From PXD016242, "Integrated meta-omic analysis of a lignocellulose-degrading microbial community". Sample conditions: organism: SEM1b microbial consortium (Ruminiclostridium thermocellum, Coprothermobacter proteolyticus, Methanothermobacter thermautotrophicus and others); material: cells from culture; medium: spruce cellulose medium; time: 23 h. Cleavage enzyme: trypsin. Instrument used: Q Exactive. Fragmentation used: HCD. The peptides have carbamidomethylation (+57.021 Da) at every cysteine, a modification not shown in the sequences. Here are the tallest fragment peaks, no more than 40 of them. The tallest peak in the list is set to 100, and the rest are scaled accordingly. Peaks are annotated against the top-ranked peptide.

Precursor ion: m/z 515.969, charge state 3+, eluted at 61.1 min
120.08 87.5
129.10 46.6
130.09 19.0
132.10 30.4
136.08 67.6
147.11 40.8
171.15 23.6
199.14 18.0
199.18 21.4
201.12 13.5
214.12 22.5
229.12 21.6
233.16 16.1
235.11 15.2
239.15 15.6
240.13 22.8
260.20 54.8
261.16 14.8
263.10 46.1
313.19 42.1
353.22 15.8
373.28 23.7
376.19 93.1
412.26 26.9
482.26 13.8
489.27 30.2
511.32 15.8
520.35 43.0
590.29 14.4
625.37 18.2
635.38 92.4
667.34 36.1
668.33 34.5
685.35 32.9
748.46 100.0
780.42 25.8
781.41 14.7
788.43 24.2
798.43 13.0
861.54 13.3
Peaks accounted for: 147.11 (y1 +K), 260.20 (y2 +L), 373.28 (y3 +L), 520.35 (y4 +F), 635.38 (y5 +D), 748.46 (y6 +I), 861.54 (y7 +L), 685.35 (b6), 798.43 (b7 +L), 129.10 (y1-H2O), 130.09 (y1-NH3), 239.15 (b2-H2O), 240.13 (b2-NH3), 120.08 (b2-H2O²⁺), 353.22 (b3-NH3), 482.26 (b4-NH3), 667.34 (b6-H2O), 668.33 (b6-NH3), 780.42 (b7-H2O), 781.41 (b7-NH3), 201.12 (internal-ID-CO), 229.12 (internal-ID), 233.16 (internal-FL-CO), 235.11 (internal-DF-CO), 261.16 (internal-FL), 263.10 (internal-DF), 376.19 (internal-IDF), 489.27 (internal-LIDF)
Peptide candidates:
1. QKIEDALIDFLLK, high, 99%
Calculated mass: 1544.8814 Da | Explained intensity: 75% | Bonds covered: 7 of 12 | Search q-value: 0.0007 | From protein: DUF1911 domain-containing protein (Cthe_2010, A3DGZ5) | Order not fixed by the main ion series: Q1-A6